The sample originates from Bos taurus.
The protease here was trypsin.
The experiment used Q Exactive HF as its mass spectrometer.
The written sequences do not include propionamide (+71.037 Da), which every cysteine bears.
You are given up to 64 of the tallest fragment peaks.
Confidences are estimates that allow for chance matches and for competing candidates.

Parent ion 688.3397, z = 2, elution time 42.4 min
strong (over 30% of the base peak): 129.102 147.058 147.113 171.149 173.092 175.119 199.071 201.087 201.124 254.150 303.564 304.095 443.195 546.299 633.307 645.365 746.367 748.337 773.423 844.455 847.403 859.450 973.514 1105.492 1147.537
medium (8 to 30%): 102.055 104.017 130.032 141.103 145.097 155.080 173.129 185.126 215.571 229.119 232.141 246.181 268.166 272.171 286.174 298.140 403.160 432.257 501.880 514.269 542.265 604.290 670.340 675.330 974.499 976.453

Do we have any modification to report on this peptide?
Nope.

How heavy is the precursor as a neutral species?
The neutral mass is 1374.665 Da, from (m/z − 1.00728) × 2.

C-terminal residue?
The residue is arginine (R).

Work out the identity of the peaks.
  175.119 y1 +R
  232.141 y2 +G
  432.257 y4 +SL
  546.299 y5 +N
  645.365 y6 +V
  773.423 y7 +Q
  844.455 y8 +A
  973.514 y9 +E
  1147.537 y10 +C
  229.119 b2 +DI
  403.160 b3 +C
  201.124 a2
  102.055 imm(E)

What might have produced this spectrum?
DICEAQVNSLGR (confidence 90%)
Apparently also in the isolation window: AEDSLLAADEAAAK/2 at m/z 687.84, with y1 147.113, b2 201.087, y6 604.290, y7 675.330, y8 746.367, y9 859.450